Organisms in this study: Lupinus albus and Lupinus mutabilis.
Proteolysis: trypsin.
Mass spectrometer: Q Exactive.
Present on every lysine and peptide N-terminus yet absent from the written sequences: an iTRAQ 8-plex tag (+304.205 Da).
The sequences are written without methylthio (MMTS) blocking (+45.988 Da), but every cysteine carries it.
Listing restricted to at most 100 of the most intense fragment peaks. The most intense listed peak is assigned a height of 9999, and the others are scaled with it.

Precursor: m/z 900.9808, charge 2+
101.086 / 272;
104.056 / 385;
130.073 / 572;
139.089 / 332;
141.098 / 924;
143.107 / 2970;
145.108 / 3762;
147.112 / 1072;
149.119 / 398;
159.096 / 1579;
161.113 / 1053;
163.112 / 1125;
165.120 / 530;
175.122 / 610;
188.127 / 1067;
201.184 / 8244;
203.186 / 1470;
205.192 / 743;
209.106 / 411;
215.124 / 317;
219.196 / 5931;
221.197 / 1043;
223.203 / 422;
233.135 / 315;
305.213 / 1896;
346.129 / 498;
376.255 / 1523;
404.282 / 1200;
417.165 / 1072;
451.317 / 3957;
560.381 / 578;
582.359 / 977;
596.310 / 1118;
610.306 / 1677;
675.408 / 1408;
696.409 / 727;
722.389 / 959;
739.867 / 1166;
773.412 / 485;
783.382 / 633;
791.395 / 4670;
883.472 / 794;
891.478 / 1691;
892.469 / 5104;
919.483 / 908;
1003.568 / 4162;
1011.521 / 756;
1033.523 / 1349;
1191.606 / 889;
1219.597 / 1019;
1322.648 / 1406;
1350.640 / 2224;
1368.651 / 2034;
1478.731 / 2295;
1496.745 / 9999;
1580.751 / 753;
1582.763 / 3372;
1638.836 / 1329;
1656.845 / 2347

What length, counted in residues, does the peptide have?
9 residues long.

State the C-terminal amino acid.
K, that is, lysine.

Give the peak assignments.
m/z 451.317: y1
m/z 582.359: y2
m/z 1011.521: y5
m/z 404.282: b1
m/z 560.381: b2
m/z 675.408: b3
m/z 919.483: b5
m/z 1033.523: b6
m/z 1219.597: b7
m/z 610.306: b7²⁺
m/z 1350.640: b8
m/z 773.412: b4-NH3
m/z 891.478: a5
m/z 1191.606: a7
m/z 1322.648: a8
m/z 892.469: p-NH3²⁺
m/z 305.213: cleaved tag

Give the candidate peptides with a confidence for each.
VRDDENWMK
ID confidence: near certain

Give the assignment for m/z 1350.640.
m/z 1350.640 is due to b8, that is, the first 8 residues (VRDDENWM), charge 1+.

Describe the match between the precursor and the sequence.
The calculated m/z is 900.9798, so the error is +1.1 ppm.

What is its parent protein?
Succinate dehydrogenase [ubiquinone] flavoprotein subunit, mitochondrial (Lalb_Chr16g0377871, A0A6A4P9M7, Lupinus albus), residues 582 to 590; the same sequence is also encoded elsewhere (other genes: 3).

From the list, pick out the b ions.
b1, b2, b3, b5, b6, b7 and b8.